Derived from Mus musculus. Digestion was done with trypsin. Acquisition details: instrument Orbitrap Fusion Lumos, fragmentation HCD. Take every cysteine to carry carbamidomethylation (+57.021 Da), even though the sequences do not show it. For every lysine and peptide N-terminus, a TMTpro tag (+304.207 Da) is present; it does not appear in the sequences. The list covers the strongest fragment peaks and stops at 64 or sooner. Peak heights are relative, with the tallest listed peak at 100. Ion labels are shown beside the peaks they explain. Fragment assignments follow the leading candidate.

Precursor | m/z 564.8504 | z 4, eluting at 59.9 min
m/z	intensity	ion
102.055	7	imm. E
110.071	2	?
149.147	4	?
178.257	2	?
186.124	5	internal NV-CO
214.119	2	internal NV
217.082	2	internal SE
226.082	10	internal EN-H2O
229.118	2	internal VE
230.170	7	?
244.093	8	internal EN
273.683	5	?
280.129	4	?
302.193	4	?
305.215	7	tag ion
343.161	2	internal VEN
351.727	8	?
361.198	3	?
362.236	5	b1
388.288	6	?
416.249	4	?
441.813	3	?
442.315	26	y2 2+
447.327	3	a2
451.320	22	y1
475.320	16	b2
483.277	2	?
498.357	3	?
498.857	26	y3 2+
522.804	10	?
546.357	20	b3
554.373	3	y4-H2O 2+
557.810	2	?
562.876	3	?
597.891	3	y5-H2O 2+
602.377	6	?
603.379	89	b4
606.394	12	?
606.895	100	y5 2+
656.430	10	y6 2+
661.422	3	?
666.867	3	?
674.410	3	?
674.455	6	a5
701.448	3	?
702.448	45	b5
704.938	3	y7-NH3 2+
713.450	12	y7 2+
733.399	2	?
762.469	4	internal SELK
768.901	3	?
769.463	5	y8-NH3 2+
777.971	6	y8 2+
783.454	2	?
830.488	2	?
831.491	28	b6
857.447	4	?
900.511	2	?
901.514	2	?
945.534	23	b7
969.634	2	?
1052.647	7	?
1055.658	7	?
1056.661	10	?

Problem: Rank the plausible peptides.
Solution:
#1 GLAGVENVSELKK	near certain

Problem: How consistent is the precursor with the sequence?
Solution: The mass error is +2.4 ppm, as the calculated m/z is 564.8490.

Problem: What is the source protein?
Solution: Glycogen phosphorylase, muscle form (Pygm, Q9WUB3), residues 18 to 30.

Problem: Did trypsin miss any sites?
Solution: Yes; the enzyme missed 1, after K12.

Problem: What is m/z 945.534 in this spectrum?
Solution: m/z 945.534 corresponds to b7, i.e. the first 7 residues (GLAGVEN), charge 1+.